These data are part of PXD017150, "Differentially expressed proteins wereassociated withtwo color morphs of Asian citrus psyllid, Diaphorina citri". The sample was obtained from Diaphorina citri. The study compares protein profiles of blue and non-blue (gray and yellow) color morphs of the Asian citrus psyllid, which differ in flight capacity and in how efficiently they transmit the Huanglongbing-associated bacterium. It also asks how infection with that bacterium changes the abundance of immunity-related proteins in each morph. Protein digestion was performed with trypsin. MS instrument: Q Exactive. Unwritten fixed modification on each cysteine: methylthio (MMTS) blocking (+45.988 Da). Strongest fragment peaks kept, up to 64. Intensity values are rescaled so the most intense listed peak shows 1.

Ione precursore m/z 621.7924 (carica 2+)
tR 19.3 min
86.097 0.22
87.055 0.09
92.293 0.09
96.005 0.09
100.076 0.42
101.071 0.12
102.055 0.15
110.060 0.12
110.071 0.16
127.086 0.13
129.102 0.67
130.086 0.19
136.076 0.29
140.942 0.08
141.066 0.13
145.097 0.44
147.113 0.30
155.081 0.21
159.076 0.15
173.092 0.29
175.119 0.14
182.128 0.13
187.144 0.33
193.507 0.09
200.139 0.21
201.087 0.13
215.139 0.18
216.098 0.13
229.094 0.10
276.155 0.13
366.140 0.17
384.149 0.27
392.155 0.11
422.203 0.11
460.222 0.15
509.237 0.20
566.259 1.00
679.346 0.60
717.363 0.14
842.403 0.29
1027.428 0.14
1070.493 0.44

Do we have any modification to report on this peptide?
No, nothing to report.

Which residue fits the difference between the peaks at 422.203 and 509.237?
The interval measures 87.034 and matches serine (S), residue mass 87.032.

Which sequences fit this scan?
#1 ATGGNYIGSGSMK: high

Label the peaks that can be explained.
147.11 -> y1 | 422.20 -> y4 | 509.24 -> y5 | 566.26 -> y6 | 679.35 -> y7 | 842.40 -> y8 | 1070.49 -> y11 | 173.09 -> b2 | 129.10 -> y1-H2O | 130.09 -> y1-NH3 | 155.08 -> b2-H2O | 384.15 -> b5-NH3 | 145.10 -> a2 | 141.07 -> int(TG-H2O) | 159.08 -> int(TG) | 216.10 -> int(TGG) | 229.09 -> int(GGN) | 392.16 -> int(GGNY) | 86.10 -> immonium L/I | 87.06 -> immonium N | 136.08 -> immonium Y

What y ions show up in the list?
y1, y4, y5, y6, y7, y8 and y11.